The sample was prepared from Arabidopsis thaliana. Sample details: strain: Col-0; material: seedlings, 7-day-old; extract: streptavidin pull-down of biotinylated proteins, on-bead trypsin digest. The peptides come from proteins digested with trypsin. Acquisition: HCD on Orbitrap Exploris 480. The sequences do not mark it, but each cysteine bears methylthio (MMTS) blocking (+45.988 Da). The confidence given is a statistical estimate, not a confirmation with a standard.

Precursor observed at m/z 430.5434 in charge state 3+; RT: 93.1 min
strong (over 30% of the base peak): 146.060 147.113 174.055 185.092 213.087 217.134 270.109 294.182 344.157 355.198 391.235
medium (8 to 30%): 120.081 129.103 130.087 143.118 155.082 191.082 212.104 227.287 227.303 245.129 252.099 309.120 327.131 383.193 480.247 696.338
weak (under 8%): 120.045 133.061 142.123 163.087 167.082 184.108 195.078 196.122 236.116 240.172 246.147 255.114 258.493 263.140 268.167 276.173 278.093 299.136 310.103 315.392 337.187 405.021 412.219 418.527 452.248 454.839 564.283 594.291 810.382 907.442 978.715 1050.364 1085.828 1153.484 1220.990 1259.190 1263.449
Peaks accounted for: y_1 at 147.113, y_2 at 294.182, y_3 at 391.235, y_3^2 at 196.122, y_5 at 696.338, y_6 at 810.382, y_7 at 907.442, b_2 at 213.087, b_3 at 270.109, b_4 at 383.193, b_5 at 480.247, b_6 at 594.291, y_1-H2O at 129.103, y_1-NH3 at 130.087, y_2-H2O at 276.173, y_4-NH3 at 564.283, b_2-H2O at 195.078, b_3-H2O at 252.099, a_2 at 185.092, a_4 at 355.198, PG internal at 155.082, PN-CO internal at 184.108, PN internal at 212.104, PF-CO internal at 217.134, PF internal at 245.129, PGI internal at 268.167, PND internal at 327.131, immonium F at 120.081
Interpretation: DPGIPNDW[Trp->Kynurenin]PFK
Posterior probability: 90%
Modifications: oxidation to kynurenine on W8
Formula: C60H84N14O18
Bonds covered: 8 of 10
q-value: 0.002
Stretches of unproven order: D1-P2, D7-W8